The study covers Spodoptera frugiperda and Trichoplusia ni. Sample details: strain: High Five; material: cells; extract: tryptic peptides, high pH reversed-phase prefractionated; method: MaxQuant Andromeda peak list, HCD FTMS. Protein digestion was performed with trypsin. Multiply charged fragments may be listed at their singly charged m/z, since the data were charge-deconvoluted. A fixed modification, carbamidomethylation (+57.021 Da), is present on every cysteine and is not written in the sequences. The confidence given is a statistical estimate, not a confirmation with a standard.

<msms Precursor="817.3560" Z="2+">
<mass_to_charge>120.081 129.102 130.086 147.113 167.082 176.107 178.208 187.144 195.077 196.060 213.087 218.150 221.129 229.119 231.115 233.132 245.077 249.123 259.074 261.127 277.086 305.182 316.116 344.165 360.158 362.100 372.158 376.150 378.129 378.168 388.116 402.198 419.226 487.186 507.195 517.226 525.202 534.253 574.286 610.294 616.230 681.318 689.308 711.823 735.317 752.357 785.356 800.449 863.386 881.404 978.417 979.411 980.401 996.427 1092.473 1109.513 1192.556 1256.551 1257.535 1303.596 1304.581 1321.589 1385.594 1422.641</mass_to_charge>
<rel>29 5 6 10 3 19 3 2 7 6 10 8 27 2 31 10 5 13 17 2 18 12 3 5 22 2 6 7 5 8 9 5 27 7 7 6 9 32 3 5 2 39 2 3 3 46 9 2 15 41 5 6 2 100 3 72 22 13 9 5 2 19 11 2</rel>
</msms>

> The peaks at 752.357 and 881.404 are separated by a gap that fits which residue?
Observed difference: 129.047. Matching residue: glutamate (E). Residue mass: 129.043.

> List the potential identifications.
* FTEM[Oxidation]LDEAFDNSAK (prob. 99%)

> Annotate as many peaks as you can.
147.113 y(1); 218.150 y(2); 305.182 y(3); 419.226 y(4); 534.253 y(5); 681.318 y(6); 752.357 y(7); 881.404 y(8); 996.427 y(9); 1109.513 y(10); 1256.551 y(11); 1385.594 y(12); 249.123 b(2); 378.168 b(3); 525.202 b(4); 129.102 y(1)-H2O; 130.086 y(1)-NH3; 402.198 y(4)-NH3; 517.226 y(5)-NH3; 863.386 y(8)-H2O; 978.417 y(9)-H2O; 979.411 y(9)-NH3; 1192.556 y(11)-CH4SO; 1321.589 y(12)-CH4SO; 1422.641 y(13)-CH4SO; 231.115 b(2)-H2O; 360.158 b(3)-H2O; 507.195 b(4)-H2O; 574.286 b(5)-CH4SO; 221.129 a(2); 785.356 precursor-CH4SO²⁺; 229.119 int(LD); 233.132 int(M[Oxidation]L-CO); 245.077 int(DE); 259.074 int(EM[Oxidation]-H2O); 261.127 int(M[Oxidation]L); 277.086 int(EM[Oxidation]); 316.116 int(DEA); 120.081 imm. F

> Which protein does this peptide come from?
Glycine N-methyltransferase (LOC113508201, A0A7E5X1C5, Trichoplusia ni), residues 249 to 262.

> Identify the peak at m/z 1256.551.
m/z 1256.551, ion y(11), the last 11 residues (MLDEAFDNSAK), charge 1+.